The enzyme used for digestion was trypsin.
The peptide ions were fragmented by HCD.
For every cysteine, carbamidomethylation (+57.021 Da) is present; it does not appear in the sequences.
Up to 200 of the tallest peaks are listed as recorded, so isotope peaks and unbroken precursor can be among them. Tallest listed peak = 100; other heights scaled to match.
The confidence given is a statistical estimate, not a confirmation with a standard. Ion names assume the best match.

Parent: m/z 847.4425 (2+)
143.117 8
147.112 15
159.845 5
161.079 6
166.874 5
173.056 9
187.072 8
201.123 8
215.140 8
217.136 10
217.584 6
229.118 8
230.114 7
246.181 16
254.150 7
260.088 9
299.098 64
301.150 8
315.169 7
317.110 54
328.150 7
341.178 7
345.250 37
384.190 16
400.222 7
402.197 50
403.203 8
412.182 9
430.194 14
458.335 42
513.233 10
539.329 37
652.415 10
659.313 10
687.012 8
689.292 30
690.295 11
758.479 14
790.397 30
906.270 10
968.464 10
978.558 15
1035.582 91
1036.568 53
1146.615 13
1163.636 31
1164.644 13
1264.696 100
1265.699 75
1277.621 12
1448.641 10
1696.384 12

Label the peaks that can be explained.
147.112 y1, 246.181 y2, 345.250 y3, 458.335 y4, 758.479 y7, 978.558 y9, 1035.582 y10, 1163.636 y11, 1264.696 y12, 173.056 b2, 260.088 b3, 317.110 b4, 430.194 b5, 1146.615 y11-NH3, 299.098 b4-H2O, 412.182 b5-H2O, 513.233 b6-H2O, 402.197 a5, 215.140 internal IT, 230.114 internal TQ, 301.150 internal SNV, 315.169 internal GSGI, 400.222 internal GITQ, 403.203 a5 M+1, 1164.644 y11 M+1, 1265.699 y12 M+1

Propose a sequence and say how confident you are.
DGSGITQGGYSNVIVVK (prob. 0.99)

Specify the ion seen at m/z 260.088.
m/z 260.088 is labelled b3, which refers to the first 3 residues (DGS), charge 1+.

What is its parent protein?
NADP-dependent alcohol dehydrogenase (adhA, Q6MPF5, Bdellovibrio bacteriovorus), residues 122 to 138.

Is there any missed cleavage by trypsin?
Missed cleavages: none.